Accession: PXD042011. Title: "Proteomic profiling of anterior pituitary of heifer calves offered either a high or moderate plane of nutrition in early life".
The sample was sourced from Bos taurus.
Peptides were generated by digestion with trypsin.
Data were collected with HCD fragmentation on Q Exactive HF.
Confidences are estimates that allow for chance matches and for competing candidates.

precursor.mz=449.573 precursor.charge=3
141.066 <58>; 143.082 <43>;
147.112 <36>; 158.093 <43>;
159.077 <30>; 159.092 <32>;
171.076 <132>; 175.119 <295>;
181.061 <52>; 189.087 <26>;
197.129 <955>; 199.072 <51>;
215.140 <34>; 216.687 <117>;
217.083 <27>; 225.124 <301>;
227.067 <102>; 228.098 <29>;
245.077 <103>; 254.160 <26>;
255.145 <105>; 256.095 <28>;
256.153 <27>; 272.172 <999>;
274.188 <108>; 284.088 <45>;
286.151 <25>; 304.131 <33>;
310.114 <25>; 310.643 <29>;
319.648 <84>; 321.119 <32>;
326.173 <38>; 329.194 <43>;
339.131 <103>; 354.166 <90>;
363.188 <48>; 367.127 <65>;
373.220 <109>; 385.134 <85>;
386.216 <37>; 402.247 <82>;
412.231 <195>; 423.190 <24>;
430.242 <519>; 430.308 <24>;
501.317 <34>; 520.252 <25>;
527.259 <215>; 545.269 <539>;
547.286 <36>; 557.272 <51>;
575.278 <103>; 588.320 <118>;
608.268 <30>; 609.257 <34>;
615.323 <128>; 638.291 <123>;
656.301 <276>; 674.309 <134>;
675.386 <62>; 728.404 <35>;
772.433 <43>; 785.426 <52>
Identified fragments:
158.09	y(1)-NH3
175.12	y(1)
274.19	y(2)
286.15	b(2)
402.25	y(3)
501.32	y(4)
547.29	a(5)
557.27	b(5)-H2O
575.28	b(5)
675.39	y(6)
772.43	y(7)
Possible sequences:
1. ERTSTPSSVQVR 0.90
Mods: none
Matched intensity: 12%
Cleavages seen: 7 of 11
From protein: Apoptotic chromatin condensation inducer 1 (ACIN1, A0ABI0NNR2)
Location: 689-700
Organism: Bos taurus
Order not fixed by the main ion series: E1-R2, T3-T5